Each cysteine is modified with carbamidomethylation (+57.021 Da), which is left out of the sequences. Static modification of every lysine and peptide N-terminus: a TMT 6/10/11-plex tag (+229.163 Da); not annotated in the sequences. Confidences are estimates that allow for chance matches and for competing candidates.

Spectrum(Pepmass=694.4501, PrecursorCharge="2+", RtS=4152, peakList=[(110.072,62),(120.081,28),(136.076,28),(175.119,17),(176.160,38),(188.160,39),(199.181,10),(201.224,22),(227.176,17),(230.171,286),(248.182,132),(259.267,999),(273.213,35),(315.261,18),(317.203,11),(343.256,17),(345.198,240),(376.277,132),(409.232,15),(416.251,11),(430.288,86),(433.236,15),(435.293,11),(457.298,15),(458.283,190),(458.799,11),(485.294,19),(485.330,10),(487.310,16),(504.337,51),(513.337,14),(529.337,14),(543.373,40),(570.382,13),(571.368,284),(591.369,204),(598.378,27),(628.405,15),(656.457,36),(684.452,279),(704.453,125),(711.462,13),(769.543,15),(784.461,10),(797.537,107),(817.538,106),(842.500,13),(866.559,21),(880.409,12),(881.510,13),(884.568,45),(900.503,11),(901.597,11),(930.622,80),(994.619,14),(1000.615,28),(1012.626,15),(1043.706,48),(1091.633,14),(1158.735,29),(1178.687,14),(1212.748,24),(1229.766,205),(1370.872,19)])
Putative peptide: DILLISQK (near certain)
Formula: C58[13C]8H116N12[15N]2O17; Monoisotopic mass: 1386.8852 Da; Intensity explained: 55%; Cleavages seen: 7 of 7; Protein match: Glucose-1-phosphate thymidylyltransferase (rmlA, P39629); Observed mass: 1386.886 Da
Fragment matches: y1 (376.277) | y2 (504.337) | y3 (591.369) | y4 (704.453) | y5 (817.538) | y6 (930.622) | y7 (1043.706) | b1 (345.198) | b2 (458.283) | b3 (571.368) | b4 (684.452) | b5 (797.537) | b6 (884.568) | b7 (1012.626) | y2-NH3 (487.310) | y6-NH3^2 (457.298) | b6-H2O (866.559) | b7-H2O (994.619) | a1 (317.203) | a2 (430.288) | a3 (543.373) | a4 (656.457) | a5 (769.543) | internal IL-CO (199.181) | internal IL (227.176) | tag ion (230.171)

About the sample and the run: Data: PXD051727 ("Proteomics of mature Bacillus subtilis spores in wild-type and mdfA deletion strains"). Biological source: Bacillus subtilis PY79. Digestion: trypsin. What were the spectra measured on? Orbitrap Fusion.